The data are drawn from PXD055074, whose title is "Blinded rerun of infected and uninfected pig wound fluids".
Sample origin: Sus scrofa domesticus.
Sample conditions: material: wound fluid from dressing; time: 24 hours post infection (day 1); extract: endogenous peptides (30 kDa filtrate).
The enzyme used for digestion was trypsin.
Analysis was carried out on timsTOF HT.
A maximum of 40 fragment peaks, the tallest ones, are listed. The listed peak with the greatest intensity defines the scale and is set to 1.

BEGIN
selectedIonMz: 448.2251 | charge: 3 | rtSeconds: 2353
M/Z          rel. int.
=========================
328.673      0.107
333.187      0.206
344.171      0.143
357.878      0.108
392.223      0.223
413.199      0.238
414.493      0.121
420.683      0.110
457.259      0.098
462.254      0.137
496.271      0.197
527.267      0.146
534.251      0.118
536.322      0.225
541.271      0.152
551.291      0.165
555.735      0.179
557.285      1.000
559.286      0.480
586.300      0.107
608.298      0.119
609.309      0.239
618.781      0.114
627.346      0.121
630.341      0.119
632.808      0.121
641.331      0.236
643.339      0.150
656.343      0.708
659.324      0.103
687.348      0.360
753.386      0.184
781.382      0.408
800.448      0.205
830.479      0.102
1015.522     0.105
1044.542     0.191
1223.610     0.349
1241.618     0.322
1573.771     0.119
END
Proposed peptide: TQARETPPEWK
Est. probability: 99%
Calculated mass: 1341.6677 Da; Precursor mass error: -10.6 ppm; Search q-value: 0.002; Observed mass: 1341.653 Da
Assignments: 328.673 y5^2 | 333.187 y2 | 344.171 b6^2 | 457.259 b4 | 541.271 y4-H2O | 557.285 y9^2 | 559.286 y4 | 586.300 b5 | 656.343 y5 | 687.348 b6 | 1223.610 y10-H2O | 1241.618 y10